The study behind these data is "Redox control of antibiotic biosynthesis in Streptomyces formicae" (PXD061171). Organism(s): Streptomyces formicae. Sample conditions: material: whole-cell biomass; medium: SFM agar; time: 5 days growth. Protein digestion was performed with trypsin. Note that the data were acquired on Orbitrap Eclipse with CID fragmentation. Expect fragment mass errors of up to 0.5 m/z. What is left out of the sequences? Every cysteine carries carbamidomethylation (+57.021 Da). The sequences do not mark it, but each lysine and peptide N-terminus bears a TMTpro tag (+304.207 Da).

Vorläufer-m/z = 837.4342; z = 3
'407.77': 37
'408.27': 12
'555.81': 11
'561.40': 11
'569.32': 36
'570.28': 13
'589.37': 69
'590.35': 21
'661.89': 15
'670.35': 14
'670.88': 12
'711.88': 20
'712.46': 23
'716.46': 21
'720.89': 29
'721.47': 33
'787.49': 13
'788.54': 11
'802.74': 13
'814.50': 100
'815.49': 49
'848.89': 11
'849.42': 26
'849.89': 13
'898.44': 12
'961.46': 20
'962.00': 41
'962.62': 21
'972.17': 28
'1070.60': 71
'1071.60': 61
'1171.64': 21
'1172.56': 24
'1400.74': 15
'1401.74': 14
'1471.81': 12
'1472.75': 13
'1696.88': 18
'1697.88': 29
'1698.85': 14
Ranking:
- FHPQPQAGTATPWAFPAPER: 90%
Theoretical neutral mass: 2509.2827 Da
Backbone bonds with an ion: 9 of 19
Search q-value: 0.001
Source protein: Zinc protease (KY5_5974, A0A291QHB9)
Residues: 9-28
Neutral mass: 2509.281 Da
Termini: one end was not made by the enzyme
Residues the ladder does not order: F1-H2, P3-Q4, P5-Q6, G8-A10, P12-W13, P16-R20
What each peak is: 814.50 [b4]; 1070.60 [y9]; 589.37 [b2]; 1071.60 [y9 M+1]; 815.49 [b4 M+1]; 407.77 [b4(2+)]; 569.32 [y5]; 720.89 [b11(2+)]; 849.42 [y16(2+)]; 1171.64 [y10]; 590.35 [b2 M+1]; 962.62 [b15-H2O(2+)]; 716.46 [y6]; 961.46 [y18(2+)]; 711.88 [b11-H2O(2+)]; 1696.88 [y16]; 1400.74 [y13]; 670.35 [b10(2+)]; 1401.74 [y13 M+1]; 787.49 [y7]; 570.28 [y5 M+1]; 1472.75 [y14 M+1]; 1471.81 [y14]; 898.44 [b14(2+)]; 555.81 [b7(2+)]; 561.40 [a2]